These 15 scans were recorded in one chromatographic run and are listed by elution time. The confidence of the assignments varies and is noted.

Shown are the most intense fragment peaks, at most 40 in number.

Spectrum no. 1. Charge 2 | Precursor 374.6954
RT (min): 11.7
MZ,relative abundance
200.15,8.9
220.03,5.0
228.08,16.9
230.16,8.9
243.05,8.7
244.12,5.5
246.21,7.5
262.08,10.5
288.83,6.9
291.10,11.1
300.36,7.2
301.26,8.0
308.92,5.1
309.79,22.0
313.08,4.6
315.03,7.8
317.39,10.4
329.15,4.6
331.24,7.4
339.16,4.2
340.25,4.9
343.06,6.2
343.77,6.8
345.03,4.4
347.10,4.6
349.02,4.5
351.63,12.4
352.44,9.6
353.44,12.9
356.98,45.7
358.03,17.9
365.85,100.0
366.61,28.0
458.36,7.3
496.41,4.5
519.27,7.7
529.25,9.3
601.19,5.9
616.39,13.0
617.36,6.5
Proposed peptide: TKDLASN
How sure: 90%
Mods: none; Share of listed intensity explained: 35%
Interpreted peaks: precursor-H2O(2+) 365.85, b6 616.39, y3 291.10, b5 529.25, b2 230.16, y5 519.27, b4 458.36, b6 13C 617.36, y2 220.03

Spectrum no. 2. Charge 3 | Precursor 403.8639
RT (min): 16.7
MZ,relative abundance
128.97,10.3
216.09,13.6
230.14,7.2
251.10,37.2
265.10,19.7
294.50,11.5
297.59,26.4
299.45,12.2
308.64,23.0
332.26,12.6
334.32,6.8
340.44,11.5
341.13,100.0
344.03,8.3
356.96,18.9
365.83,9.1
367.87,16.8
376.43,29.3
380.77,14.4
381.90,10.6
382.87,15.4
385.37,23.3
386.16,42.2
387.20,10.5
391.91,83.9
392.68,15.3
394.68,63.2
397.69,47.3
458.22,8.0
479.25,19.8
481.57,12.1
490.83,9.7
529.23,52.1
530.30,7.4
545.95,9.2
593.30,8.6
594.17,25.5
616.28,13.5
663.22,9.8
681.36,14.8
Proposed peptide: TKDLASN(deam)AM(ox)NK
How sure: 75%
Other contenders: TKDLASNAM(ox)N(deam)K [20%]
Localization is not certain.
Interpreted peaks for the first candidate: y6(2+) 341.13, b5 529.23, precursor-H2O(3+) 397.69, y5(2+) 297.59, y5 594.17, b6(2+) 308.64, y4 479.25, b5(2+) 265.10, y6 681.36, b6 616.28, y9(2+) 490.83, b4 458.22, b5 13C 530.30, b2 230.14

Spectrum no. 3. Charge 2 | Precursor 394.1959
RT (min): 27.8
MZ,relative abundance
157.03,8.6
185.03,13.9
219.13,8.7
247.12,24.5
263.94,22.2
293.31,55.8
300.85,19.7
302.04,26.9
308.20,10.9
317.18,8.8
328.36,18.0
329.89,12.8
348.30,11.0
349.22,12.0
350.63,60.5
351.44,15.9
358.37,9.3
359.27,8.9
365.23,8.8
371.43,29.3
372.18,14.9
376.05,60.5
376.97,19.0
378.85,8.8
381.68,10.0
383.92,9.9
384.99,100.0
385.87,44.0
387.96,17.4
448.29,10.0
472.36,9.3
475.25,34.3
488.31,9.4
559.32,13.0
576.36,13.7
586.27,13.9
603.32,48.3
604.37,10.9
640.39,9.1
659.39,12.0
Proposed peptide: SPQWRGG
How sure: 95%
Mods: none; Share of listed intensity explained: 34%
Interpreted peaks: precursor-H2O(2+) 384.99, y6(2+) 350.63, y5 603.32, y4 475.25, b2 185.03, y5-NH3 586.27, y5 13C 604.37, a2 157.03

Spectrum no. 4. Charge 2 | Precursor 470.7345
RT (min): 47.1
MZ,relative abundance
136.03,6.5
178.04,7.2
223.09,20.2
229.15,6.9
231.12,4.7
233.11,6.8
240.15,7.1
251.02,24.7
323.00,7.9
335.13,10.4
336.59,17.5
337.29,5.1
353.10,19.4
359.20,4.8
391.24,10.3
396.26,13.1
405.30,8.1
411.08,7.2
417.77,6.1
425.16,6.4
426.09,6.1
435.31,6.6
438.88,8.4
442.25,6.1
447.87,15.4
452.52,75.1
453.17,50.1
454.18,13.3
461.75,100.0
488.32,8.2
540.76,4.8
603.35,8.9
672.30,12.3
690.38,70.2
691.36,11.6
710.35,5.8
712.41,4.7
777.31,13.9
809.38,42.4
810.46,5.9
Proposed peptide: YSSDEKVL
How sure: 99%
Mods: none; Share of listed intensity explained: 63%
Interpreted peaks: precursor-H2O(2+) 461.75, y6 690.38, b4 453.17, b7 809.38, b2 251.02, a2 223.09, y7 777.31, b4 13C 454.18, y6-H2O 672.30, y6 13C 691.36, y5 603.35, y4 488.32, b7(2+) 405.30, b2-H2O 233.11, b4-H2O 435.31, a4 425.16, b7 13C 810.46, b6 710.35, y3 359.20, y2 231.12

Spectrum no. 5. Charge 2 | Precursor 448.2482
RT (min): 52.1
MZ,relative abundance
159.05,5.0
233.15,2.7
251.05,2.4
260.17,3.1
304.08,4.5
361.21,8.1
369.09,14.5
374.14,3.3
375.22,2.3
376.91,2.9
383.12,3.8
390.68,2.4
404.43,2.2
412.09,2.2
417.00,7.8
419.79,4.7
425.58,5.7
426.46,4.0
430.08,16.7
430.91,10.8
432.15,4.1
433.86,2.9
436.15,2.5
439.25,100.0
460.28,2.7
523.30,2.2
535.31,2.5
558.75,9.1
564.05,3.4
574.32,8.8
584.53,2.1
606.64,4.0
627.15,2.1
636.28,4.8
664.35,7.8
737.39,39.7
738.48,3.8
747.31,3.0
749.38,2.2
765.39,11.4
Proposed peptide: GTYNVTLK
How sure: 99%
Mods: none; Share of listed intensity explained: 63%
Interpreted peaks: precursor-H2O(2+) 439.25, y6 737.39, y6(2+) 369.09, y5 574.32, y3 361.21, b2 159.05, b6 636.28, y7(2+) 419.79, b3-H2O 304.08, y6 13C 738.48, y2 260.17, y4 460.28, b4 436.15, b5 535.31, b7 749.38

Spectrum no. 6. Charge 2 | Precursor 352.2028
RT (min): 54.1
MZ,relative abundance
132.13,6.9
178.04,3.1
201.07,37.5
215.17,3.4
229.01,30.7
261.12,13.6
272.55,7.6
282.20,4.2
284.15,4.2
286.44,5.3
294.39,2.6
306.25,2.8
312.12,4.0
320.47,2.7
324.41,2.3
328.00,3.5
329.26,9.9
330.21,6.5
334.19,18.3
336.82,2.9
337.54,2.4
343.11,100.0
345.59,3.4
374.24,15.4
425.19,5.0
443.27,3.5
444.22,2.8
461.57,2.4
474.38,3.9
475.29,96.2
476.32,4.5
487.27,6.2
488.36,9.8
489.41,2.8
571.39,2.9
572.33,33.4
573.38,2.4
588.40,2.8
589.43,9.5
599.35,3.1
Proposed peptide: DLTLGGK
How sure: 95%
Mods: none; Share of listed intensity explained: 67%
Interpreted peaks: precursor-H2O(2+) 343.11, y5 475.29, a2 201.07, b2 229.01, y4 374.24, y3 261.12, b3 330.21, b4-H2O 425.19, y5 13C 476.32, b3-H2O 312.12, b4 443.27, y6-NH3 571.39, y6 588.40

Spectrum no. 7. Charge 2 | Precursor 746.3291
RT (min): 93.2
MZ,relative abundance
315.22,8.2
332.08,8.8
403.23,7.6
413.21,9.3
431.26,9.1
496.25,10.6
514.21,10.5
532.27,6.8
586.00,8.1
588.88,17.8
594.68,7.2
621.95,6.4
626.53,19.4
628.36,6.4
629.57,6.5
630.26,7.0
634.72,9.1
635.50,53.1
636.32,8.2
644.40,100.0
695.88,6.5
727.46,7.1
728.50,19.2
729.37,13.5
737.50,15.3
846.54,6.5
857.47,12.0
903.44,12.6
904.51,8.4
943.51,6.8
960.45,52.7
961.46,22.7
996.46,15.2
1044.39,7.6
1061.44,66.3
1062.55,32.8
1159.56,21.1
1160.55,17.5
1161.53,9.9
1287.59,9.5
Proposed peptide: TN(deam)DVTGGVNHYQW
How sure: 95%
Mods: deamidation on N2; Share of listed intensity explained: 80%
Interpreted peaks: b12(2+) 644.40, y9 1061.44, b12-H2O(2+) 635.50, y8 960.45, y9 13C 1062.55, y8 13C 961.46, b11 1159.56, y10 1160.55, precursor-H2O(2+) 737.50, b10 996.46, y7 903.44, y3 496.25, b5-H2O 514.21, y10 13C 1161.53, b12 1287.59, b4-H2O 413.21, b4 431.26, b3 332.08, y7 13C 904.51, y2-H2O or b3-NH3 315.22, a4 403.23, y9-NH3 1044.39, b8-H2O 727.46, b5 532.27, y8-NH3 943.51, y6 846.54, y12(2+) 695.88, b7-H2O 628.36

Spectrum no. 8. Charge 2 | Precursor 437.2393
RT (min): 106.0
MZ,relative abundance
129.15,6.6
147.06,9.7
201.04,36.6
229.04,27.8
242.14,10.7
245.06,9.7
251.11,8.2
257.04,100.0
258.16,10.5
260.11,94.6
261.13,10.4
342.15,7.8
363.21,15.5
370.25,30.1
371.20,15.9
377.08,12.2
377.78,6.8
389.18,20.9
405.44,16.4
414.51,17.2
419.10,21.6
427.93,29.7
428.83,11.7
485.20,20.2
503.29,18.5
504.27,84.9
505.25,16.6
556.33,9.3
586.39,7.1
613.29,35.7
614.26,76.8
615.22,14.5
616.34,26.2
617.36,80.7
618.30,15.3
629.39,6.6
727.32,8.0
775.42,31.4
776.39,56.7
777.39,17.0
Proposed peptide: QQLDQ(deam)LK
How sure: 80%
Other contenders: QLKDQNK [10%]
Different peptides fit this precursor.
Interpreted peaks for the first candidate: b2 257.04, y2 260.11, y4 504.27, y5 617.36, b5 614.26, b3 370.25, a2 229.04, y3 389.18, b4 485.20, y4 13C 505.25, y5 13C 618.30, b5 13C 615.22, y2-H2O 242.14, y1 147.06, b6 727.32, a3 342.15, a5 586.39, y1-H2O 129.15

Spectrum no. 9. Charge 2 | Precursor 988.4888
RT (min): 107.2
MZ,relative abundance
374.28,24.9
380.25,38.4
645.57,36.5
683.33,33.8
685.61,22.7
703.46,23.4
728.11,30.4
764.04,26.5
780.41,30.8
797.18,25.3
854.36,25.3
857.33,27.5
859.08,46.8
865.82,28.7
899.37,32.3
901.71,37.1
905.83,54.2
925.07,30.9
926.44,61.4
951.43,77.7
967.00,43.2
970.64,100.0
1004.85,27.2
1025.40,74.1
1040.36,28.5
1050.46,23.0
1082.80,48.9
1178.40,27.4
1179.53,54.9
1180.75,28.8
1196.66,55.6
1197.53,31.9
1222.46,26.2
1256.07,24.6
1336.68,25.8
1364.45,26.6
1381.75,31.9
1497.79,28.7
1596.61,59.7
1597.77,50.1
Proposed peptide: VVGNDKALEVGNADDVLTM(ox)
How sure: 90%
Mods: oxidation on M19; Share of listed intensity explained: 26%
Interpreted peaks: y9 951.43, b9 926.44, b12 1196.66, y11 1179.53, y3 380.25, b12 13C 1197.53, y7 780.41, b15 1497.79, y10 1050.46

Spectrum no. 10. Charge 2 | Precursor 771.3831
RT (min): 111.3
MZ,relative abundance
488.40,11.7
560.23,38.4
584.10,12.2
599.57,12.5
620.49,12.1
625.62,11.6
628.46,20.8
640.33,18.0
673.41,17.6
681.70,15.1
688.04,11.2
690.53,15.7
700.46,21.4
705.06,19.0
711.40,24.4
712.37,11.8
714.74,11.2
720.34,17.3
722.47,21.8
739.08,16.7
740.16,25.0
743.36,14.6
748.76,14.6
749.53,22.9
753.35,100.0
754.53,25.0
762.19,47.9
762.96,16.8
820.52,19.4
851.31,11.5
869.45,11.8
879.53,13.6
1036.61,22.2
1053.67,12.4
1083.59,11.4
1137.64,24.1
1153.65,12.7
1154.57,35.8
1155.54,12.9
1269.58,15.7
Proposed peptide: PSGYTTDFIASVQR
How sure: 90%
Mods: none; Share of listed intensity explained: 28%
Interpreted peaks: precursor-H2O(2+) 762.19, y5 560.23, y10 1137.64, y9 1036.61, b7 722.47, y7 820.52, y6 673.41, b10 1053.67, b8 869.45, b8-H2O 851.31

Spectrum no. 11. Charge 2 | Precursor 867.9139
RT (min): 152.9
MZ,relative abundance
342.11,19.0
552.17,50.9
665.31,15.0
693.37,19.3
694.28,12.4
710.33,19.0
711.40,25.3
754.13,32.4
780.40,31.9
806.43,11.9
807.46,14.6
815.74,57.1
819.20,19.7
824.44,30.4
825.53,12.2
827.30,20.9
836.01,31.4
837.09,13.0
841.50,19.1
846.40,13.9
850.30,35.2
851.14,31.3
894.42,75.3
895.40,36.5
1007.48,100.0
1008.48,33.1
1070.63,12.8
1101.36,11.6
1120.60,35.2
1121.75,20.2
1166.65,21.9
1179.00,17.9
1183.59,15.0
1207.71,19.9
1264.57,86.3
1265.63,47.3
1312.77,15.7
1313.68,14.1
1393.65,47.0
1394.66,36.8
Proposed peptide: NNLEGSLLNDIEEM(ox)K
How sure: 99%
Mods: oxidation on M14; Share of listed intensity explained: 74%
Interpreted peaks: y8 1007.48, y11 1264.57, y7 894.42, y4 552.17, y11 13C 1265.63, y12 1393.65, y12 13C 1394.66, y7 13C 895.40, y9 1120.60, y8 13C 1008.48, y13(2+) 754.13, y6 780.40, b8-NH3 824.44, b7-NH3 711.40, b11-NH3 1166.65, y9 13C 1121.75, y10 1207.71, b8 841.50, b3 342.11, b7-H2O 710.33, b12 1312.77, b11 1183.59, y5 665.31, b12 13C 1313.68, b10 1070.63, b8-NH3 13C 825.53

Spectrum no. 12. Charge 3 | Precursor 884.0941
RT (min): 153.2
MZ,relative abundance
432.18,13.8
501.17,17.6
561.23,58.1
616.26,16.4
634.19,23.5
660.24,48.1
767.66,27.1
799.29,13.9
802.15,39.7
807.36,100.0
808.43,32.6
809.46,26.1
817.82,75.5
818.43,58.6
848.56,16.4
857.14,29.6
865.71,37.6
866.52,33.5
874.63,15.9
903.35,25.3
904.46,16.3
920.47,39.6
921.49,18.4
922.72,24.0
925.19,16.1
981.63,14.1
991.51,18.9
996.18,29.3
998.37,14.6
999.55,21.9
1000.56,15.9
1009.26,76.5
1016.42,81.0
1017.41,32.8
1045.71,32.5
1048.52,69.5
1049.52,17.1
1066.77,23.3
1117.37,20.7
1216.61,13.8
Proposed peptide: EQNFDPATITN(deam)EQLGALFVEEQR
How sure: 55%
Other contenders: EQNFDPATITNEQ(deam)LGALFVEEQR [40%]
Localization is not certain.
Interpreted peaks for the first candidate: y6 807.36, b9 1016.42, y18(2+) 1009.26, y14(2+) 817.82, y9 1048.52, y4 561.23, y5 660.24, b14(2+) 802.15, y7 920.47, b16(2+) 865.71, b9 13C 1017.41, y6 13C 808.43, b19(2+) 1045.71, b16-H2O(2+) 857.14, b18(2+) 996.18, y13(2+) 767.66, b8 903.35, b17(2+) 922.72, b5 634.19, y19(2+) 1066.77, b10 1117.37, y8 991.51, y7 13C 921.49, b4-H2O 501.17, y9 13C 1049.52, b8 13C 904.46, y16(2+) 925.19, y15(2+) 874.63, b9-H2O 998.37, y3 432.18

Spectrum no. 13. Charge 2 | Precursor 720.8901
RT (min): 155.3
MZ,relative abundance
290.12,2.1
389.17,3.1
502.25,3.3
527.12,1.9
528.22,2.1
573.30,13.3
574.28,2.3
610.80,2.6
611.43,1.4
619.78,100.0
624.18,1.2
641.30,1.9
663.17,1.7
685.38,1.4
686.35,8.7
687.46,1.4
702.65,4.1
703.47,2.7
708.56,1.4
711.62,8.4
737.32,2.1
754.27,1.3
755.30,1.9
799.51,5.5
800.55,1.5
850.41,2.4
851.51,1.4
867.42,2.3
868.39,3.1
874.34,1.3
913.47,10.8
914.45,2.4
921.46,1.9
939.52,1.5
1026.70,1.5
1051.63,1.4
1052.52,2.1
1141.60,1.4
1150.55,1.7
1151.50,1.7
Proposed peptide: DSPN(deam)LNLIALVDR
How sure: 95%
Mods: deamidation on N4; Share of listed intensity explained: 85%
Interpreted peaks: y11(2+) 619.78, y5 573.30, y8 913.47, y6 686.35, precursor-H2O(2+) 711.62, y7 799.51, y4 502.25, b8 868.39, y3 389.17, y11-H2O(2+) 610.80, y8 13C 914.45, b8-H2O 850.41, y5 13C 574.28, b10 1052.52, b5 528.22, y2 290.12, b7-H2O 737.32, b7 755.30, b9-H2O 921.46, y7 13C 800.55, y6 13C 687.46, b8-H2O 13C 851.51

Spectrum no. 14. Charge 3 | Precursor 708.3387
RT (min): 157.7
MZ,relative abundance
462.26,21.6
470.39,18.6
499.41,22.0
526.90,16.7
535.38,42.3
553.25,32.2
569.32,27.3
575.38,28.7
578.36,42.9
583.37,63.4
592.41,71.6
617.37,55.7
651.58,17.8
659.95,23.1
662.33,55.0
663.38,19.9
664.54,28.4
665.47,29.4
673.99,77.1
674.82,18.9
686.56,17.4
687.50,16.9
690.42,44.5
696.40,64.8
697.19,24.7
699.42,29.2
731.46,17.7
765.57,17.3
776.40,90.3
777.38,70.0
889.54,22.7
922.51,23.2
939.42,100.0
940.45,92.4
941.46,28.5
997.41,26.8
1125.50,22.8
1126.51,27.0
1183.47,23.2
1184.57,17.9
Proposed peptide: IPHWTM(ox)QSWYNSIDTVK isolated at M+1
How sure: 40%
Other contenders: IPHWTM(ox)QSWYN(deam)SIDTVK [40%]; another sequence or form [20%]
Interpreted peaks for the first candidate: y8 939.42, y7 776.40, b10(2+) 673.99, b9(2+) 592.41, b9-H2O(2+) 583.37, y6 662.33, y5 575.38, b8 997.41, b9 1183.47, y9 1125.50, b8(2+) 499.41, y4 462.26, y6 13C 663.38, y8(2+) 470.39, b9 13C 1184.57

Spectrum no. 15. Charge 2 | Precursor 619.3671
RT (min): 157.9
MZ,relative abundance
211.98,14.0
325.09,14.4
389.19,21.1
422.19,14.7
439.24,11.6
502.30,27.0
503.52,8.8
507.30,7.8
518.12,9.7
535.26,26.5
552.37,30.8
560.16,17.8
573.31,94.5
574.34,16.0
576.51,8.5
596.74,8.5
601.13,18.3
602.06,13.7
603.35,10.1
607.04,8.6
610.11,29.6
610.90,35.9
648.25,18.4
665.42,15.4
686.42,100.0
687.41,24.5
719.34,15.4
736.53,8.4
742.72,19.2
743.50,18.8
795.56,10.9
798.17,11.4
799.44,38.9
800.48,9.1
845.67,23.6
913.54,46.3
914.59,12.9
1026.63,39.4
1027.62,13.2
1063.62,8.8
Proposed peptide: PNLNLIALVDR
How sure: 99%
Mods: none; Share of listed intensity explained: 68%
Interpreted peaks: y6 686.42, y5 573.31, y8 913.54, y9 1026.63, y7 799.44, b5 552.37, y4 502.30, b5-NH3 535.26, y6 13C 687.41, y3 389.19, y5 13C 574.34, b6 665.42, b7-NH3 719.34, b4-NH3 422.19, b3 325.09, b2 211.98, y9 13C 1027.62, y8 13C 914.59, b4 439.24, y7 13C 800.48, b10 1063.62, b7 736.53

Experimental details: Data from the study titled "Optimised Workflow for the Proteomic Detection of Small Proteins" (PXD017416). The sample: organism: Bacillus subtilis; strain: 168 trp+; material: cells; extract: Arg-C digest; method: LTQ Orbitrap Elite, CID. Fragmentation was carried out by CID. Low-resolution MS/MS; allow 0.5 m/z on fragment masses.